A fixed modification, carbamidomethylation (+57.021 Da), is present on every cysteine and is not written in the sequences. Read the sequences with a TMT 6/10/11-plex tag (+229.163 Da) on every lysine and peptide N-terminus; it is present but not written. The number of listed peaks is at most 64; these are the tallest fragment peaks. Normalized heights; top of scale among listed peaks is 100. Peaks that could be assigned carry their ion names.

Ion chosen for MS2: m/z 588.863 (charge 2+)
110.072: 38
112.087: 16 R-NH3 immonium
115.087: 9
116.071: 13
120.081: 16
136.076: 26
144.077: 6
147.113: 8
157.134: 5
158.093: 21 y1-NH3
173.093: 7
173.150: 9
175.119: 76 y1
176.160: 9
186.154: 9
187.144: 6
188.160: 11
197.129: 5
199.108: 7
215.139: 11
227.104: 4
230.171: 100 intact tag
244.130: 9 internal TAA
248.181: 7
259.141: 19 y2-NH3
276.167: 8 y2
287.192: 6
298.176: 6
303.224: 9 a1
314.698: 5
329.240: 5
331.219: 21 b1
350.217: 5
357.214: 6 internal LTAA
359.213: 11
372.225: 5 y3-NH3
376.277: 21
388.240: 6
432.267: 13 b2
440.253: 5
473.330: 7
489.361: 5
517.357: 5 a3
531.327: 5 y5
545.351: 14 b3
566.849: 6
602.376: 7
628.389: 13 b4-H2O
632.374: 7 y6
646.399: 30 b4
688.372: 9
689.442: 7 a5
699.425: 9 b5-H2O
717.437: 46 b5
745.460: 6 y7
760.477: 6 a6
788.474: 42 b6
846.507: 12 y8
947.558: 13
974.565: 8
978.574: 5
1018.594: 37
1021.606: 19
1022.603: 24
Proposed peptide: TTLTAAITR, secure, 99%
Molecular formula: C48[13C]4H94N13[15N]O16
Calculated mass: 1175.7077 Da
Intensity explained: 55%
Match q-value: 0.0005
Protein: Elongation factor Tu, mitochondrial (mEFTu2, Q7K3V6)
Species: Drosophila melanogaster
Precursor neutral mass: 1175.711 Da

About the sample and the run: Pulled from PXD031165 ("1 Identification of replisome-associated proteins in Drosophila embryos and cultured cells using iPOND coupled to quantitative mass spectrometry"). Sample origin: Drosophila melanogaster. Sample conditions: extract: iPOND streptavidin pull-down of EdU-labelled nascent chromatin; multiplexed conditions: EdU pulse and thymidine chase replicates. Proteins were digested with trypsin. Ions fragmented via HCD.